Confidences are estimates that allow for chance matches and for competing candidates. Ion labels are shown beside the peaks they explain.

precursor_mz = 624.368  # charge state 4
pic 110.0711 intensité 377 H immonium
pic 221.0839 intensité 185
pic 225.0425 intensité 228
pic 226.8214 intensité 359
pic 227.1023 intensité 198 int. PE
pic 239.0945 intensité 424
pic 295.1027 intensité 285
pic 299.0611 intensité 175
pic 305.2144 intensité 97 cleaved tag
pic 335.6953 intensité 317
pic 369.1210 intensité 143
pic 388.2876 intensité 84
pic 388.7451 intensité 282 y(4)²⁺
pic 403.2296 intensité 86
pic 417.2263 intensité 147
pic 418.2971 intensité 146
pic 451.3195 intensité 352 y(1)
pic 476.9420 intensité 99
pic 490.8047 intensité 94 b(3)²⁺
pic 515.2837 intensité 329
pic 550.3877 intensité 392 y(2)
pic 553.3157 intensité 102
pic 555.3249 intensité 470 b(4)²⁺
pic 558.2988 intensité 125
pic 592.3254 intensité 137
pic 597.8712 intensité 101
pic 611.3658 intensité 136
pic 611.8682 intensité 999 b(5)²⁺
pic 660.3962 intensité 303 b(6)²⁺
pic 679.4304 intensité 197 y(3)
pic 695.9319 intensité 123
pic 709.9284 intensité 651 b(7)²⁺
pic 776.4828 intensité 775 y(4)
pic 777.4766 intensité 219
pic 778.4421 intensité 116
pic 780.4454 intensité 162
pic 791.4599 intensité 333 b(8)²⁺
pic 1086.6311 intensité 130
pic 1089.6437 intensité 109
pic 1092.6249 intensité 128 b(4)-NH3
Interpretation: [+304.2071]-ENK[+304.2071]EIPVYHPEVK[+304.2071]
Assignment confidence: 99%
Close rivals: none in contention
Monoisotopic mass: 2493.4413 Da
Intensity explained: 56%
Bond coverage: 10 of 12
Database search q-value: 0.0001
Protein's organism: Bdellovibrio bacteriovorus
Order taken from the database: E1-K3

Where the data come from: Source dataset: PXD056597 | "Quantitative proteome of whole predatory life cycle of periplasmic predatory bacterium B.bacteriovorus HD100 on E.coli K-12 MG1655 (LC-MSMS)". The analysed material came from Bdellovibrio bacteriovorus HD100. Experimental condition: strain: HD100 and K-12 MG1655; material: cell pellet; genotype: wild type; medium: Ca/HEPES buffer. Protease for the digest: trypsin. Instrument of acquisition: Orbitrap Fusion Lumos.